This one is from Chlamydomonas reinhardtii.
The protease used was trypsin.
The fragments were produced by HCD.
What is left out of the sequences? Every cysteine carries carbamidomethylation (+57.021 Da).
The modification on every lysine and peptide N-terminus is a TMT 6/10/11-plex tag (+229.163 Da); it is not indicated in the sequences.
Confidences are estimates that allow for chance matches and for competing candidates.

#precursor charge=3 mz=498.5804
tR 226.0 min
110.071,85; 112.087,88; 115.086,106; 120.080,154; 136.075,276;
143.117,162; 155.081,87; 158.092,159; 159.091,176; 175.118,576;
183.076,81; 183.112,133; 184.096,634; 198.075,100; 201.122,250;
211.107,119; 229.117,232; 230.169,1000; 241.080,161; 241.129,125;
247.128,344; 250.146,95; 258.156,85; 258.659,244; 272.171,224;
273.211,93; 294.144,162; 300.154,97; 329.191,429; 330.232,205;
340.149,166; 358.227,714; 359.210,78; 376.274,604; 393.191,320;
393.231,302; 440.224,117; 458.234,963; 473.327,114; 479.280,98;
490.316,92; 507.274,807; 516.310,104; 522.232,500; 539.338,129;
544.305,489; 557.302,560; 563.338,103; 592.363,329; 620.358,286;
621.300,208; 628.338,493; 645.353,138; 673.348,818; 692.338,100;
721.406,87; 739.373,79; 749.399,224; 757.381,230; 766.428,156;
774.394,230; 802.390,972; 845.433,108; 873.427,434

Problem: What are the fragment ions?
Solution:
- y1 +R, 175.118
- y3 +AM[Oxidation], 393.191
- y4 +E, 522.232
- y5 +V, 621.300
- y6 +A, 692.338
- b1 +Q, 358.227
- b2 +W, 544.305
- b3 +E, 673.348
- b4 +E, 802.390
- b5 +A, 873.427
- y1-NH3, 158.092
- y2-CH4SO, 258.156
- y3-CH4SO, 329.191
- y4-CH4SO, 458.234
- y5-CH4SO, 557.302
- y6-CH4SO, 628.338
- y7-CH4SO, 757.381
- a1, 330.232
- a2, 516.310
- a3, 645.353
- a4, 774.394
- a5, 845.433
- internal-EAV, 300.154
- Imm-R-NH3, 112.087
- Imm-W, 159.091
- whole tag, 230.169

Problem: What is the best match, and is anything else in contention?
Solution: QWEEAVEAM[Oxidation]R (confidence 99%)

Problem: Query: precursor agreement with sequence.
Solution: The calculated m/z is 498.5800, so the error is +0.7 ppm.